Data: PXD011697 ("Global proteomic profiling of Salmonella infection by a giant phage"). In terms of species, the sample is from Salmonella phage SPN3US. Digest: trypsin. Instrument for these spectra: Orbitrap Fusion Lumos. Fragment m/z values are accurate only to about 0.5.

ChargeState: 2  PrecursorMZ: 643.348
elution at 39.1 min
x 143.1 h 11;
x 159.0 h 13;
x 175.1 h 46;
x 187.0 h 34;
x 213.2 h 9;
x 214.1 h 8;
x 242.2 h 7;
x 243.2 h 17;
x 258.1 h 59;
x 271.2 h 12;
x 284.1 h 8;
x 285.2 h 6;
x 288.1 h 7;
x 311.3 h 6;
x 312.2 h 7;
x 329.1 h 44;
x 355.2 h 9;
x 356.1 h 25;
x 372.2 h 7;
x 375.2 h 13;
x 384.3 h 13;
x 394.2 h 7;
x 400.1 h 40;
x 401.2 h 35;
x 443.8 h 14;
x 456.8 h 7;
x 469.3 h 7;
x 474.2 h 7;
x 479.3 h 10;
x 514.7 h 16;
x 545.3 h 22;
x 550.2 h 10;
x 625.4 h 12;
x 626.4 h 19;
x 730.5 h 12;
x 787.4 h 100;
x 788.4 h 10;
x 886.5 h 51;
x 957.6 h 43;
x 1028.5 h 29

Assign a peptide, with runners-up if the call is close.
{"DAAAAVGK(cam)AVAER": "high, 90%"}

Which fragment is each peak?
y7 = 787.4, b3 = 258.1, y8 = 886.5, y1 = 175.1, b4 = 329.1, y9 = 957.6, b5 = 400.1, b2 = 187.0, y10 = 1028.5, y5 = 545.3, y10^2+ = 514.7, y8^2+ = 443.8, a2 = 159.0, y3 = 375.2, y6 = 730.5, y9^2+ = 479.3, y7 isotope = 788.4, y11^2+ = 550.2, y4 = 474.2, y7^2+ = 394.2, a5 = 372.2, b4-18 = 311.3

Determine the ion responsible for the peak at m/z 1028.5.
Ion y10 is the peak at m/z 1028.5: the last 10 residues (AAVGKAVAER), charge 1+.

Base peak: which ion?
Assignment for m/z 787.4: y7, i.e. the last 7 residues (GKAVAER), charge 1+.